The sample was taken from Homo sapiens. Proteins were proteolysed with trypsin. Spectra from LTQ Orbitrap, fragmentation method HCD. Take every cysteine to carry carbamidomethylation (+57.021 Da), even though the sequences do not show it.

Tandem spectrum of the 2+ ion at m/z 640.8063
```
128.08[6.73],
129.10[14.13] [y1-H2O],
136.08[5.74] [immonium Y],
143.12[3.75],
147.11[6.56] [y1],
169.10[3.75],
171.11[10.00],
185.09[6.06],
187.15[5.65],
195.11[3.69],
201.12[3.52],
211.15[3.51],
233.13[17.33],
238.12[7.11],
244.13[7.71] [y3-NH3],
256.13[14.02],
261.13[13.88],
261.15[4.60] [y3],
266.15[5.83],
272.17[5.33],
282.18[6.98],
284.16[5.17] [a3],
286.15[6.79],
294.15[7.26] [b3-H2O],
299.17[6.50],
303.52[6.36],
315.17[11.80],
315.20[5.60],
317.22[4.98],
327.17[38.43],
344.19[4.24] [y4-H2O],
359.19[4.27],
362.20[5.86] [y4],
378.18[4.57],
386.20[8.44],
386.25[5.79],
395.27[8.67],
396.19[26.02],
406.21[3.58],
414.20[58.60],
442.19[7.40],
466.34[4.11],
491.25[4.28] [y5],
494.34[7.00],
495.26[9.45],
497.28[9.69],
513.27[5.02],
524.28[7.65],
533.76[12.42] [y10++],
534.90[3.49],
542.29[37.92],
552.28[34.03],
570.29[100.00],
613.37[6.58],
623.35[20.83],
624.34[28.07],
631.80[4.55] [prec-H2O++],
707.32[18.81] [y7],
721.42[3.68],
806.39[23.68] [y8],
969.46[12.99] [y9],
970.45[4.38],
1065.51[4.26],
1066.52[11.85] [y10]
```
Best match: (ac)-ATPYVTDETGGK 99%
Chemical formula: C55H85N13O22 | Theoretical neutral mass: 1279.5932 Da | Share of listed intensity explained: 20% | Bonds covered: 8 of 11 | Source protein: Isoform 2 of Partner of Y14 and mago (PYM1, Q9BRP8-2) | Residues the ladder does not order: A1-T2, T6-D7